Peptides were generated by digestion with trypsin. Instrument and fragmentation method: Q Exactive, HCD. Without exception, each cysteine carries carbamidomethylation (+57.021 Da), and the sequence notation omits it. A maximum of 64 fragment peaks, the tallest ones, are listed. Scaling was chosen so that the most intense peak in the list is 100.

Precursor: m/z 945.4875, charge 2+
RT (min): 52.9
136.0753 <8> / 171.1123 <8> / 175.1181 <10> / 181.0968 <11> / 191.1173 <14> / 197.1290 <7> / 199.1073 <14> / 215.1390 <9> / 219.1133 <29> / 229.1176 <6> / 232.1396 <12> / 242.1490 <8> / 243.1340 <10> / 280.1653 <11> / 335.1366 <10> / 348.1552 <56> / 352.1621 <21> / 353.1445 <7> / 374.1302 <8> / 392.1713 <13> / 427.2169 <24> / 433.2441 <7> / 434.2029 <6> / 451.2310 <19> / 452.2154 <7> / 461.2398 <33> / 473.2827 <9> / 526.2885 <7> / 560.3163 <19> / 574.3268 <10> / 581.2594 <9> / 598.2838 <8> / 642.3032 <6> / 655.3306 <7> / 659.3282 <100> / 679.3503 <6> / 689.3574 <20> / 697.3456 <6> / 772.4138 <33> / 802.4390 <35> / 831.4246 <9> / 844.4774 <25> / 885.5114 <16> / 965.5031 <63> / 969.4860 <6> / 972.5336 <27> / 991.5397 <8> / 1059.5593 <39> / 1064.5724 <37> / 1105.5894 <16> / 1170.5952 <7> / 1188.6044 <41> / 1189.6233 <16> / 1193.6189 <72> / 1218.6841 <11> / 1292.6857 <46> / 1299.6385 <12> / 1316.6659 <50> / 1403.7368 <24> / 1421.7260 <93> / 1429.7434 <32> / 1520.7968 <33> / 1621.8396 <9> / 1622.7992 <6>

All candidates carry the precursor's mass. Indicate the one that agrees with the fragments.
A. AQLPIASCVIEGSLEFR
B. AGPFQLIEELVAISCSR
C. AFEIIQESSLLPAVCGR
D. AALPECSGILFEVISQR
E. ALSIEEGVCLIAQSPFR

Candidate C, AFEIIQESSLLPAVCGR. Series b and y, matched ions: 2 for A, 1 for B, 15 for C, 3 for D and 1 for E.

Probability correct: 90%
Peak identities: 171.11 int. AV; 175.12 y1; 191.12 a2; 215.14 int. EI-CO; 219.11 b2; 232.14 y2; 242.15 int. IQ; 243.13 int. EI; 348.16 b3; 392.17 y3; 433.24 a4; 461.24 b4; 574.33 b5; 642.30 y6-NH3; 659.33 y6; 772.41 y7; 831.42 b7; 972.53 y9; 1059.56 y10; 1170.60 y11-H2O; 1188.60 y11; 1299.64 y12-NH3; 1316.67 y12; 1429.74 y13